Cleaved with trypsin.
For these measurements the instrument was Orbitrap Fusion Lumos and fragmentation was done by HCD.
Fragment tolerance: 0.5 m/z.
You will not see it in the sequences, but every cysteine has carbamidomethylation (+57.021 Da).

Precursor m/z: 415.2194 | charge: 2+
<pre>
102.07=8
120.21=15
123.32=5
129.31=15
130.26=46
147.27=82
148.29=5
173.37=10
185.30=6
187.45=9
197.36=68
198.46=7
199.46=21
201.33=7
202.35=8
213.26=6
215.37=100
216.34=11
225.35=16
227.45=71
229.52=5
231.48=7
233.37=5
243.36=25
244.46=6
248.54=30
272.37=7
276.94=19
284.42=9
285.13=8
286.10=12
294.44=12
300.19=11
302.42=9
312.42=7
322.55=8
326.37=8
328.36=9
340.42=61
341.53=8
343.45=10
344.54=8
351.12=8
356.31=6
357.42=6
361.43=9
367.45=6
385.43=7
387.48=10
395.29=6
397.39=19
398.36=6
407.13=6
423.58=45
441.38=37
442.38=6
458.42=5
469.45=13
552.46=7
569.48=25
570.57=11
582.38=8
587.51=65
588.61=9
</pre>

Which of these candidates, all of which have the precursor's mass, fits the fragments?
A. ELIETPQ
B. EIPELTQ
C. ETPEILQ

The answer is B, EIPELTQ.

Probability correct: 95%
Fragment matches:
129.31	y1-H2O
130.26	y1-NH3
147.27	y1
215.37	a2
225.35	b2-H2O
243.36	b2
312.42	a3
340.42	b3
361.43	y3
469.45	b4
569.48	y5-H2O
570.57	y5-H2O isotope
587.51	y5
588.61	y5 isotope